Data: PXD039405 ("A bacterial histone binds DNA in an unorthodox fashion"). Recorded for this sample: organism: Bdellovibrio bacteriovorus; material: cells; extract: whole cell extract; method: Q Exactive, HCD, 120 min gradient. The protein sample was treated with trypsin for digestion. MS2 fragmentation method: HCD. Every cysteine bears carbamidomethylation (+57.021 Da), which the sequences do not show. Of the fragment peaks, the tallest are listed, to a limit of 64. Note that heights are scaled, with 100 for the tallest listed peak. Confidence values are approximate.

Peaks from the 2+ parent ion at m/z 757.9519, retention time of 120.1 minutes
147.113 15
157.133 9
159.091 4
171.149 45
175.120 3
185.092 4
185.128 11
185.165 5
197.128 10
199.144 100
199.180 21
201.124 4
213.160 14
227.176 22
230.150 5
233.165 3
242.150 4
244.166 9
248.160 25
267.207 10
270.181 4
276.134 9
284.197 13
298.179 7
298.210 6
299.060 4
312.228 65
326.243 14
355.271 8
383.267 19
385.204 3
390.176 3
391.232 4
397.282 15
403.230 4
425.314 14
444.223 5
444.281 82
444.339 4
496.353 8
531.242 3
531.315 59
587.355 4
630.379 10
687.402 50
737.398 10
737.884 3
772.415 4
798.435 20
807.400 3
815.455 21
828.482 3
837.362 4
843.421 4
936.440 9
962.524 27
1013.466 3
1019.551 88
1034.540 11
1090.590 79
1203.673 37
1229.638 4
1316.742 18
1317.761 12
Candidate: VVILAGFQGVSPVTK
ID confidence: 0.99
Theoretical neutral mass: 1513.8868 Da
Error: +1.6 ppm
Backbone bonds with an ion: 12 of 14
Stretches of unproven order: P12-V13
Ion assignments: [(147.113, "y1"), (157.133, "internal LA-CO"), (171.149, "a2"), (185.092, "internal SP"), (185.128, "internal LA"), (185.165, "internal VI-CO"), (197.128, "internal PV"), (199.144, "b2"), (199.180, "internal IL-CO"), (201.124, "internal VT"), (213.160, "internal VI"), (227.176, "internal IL"), (230.150, "y2-H2O"), (242.150, "internal LAG"), (248.160, "y2"), (276.134, "internal FQ"), (298.179, "internal PVT"), (298.210, "internal ILA"), (312.228, "b3"), (326.243, "internal VIL"), (390.176, "internal GFQG"), (397.282, "internal VILA"), (425.314, "b4"), (444.281, "y4"), (496.353, "b5"), (531.315, "y5"), (630.379, "y6"), (687.402, "y7"), (798.435, "y8-NH3"), (815.455, "y8"), (962.524, "y9"), (1019.551, "y10"), (1090.590, "y11"), (1203.673, "y12")]